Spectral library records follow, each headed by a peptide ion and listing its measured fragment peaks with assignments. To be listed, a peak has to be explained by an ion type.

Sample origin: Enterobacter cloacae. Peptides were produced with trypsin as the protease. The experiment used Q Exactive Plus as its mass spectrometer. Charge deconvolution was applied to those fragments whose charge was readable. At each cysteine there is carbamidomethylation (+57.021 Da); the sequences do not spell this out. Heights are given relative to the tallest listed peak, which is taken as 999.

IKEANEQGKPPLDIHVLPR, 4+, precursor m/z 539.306
175.119:31 [y1]
186.124:47 [internal-GK]
242.186:25 [b2]
244.093:24 [internal-NE]
251.151:42 [internal-IH]
255.146:24 [y2-NH3]
272.172:41 [y2]
297.119:31 [internal-EAN-H2O]
315.130:21 [internal-EAN]
326.172:20 [internal-PLD]
371.231:20 [b3]
385.256:89 [y3]
398.214:22 [b11(3+)]
423.225:100 [internal-PPLD]
484.325:245 [y4]
571.655:17 [y15(3+)]
621.385:311 [y5]
734.468:238 [y6]
849.497:60 [y7]
962.583:30 [y8]
998.524:21 [b9]
1059.635:248 [y9]
1156.686:999 [y10]
1341.804:41 [y12]
1420.748:65 [b13]
1452.839:37 [y13-NH3]
1712.950:25 [y15]
1783.983:49 [y16]
1896.014:53 [y17-NH3]
1913.027:104 [y17]
2024.102:57 [y18-NH3]
2041.123:219 [y18]
Probability correct: 99%